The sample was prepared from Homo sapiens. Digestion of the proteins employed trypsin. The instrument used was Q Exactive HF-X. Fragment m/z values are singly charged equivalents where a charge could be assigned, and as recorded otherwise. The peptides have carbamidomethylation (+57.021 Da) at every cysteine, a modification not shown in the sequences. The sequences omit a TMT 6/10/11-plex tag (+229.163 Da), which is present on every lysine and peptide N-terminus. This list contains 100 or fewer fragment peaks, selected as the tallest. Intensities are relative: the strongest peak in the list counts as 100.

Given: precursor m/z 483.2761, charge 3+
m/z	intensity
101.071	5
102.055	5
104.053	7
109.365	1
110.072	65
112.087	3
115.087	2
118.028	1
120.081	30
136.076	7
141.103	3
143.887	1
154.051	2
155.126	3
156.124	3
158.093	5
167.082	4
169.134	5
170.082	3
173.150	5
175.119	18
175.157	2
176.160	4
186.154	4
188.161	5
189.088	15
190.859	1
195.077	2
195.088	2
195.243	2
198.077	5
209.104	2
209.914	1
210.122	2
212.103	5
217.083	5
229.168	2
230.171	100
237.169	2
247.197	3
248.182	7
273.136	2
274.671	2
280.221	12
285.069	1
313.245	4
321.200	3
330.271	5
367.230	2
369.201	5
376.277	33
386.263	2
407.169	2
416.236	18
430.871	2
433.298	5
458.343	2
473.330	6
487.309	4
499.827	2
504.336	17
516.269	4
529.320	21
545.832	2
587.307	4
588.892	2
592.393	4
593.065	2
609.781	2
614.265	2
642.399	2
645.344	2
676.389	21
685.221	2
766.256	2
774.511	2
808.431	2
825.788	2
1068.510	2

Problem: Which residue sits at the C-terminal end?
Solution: Lysine [K].

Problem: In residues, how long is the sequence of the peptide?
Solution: Residue count: 8.

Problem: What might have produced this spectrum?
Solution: ADLFMHQK (prob. 0.98)

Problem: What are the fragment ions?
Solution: 101.071: Q immonium; 104.053: M immonium; 110.072: H immonium; 120.081: F immonium; 230.171: whole tag; 321.200: y3(2+); 376.277: y1; 416.236: b2; 487.309: y2-NH3; 504.336: y2; 529.320: b3; 676.389: b4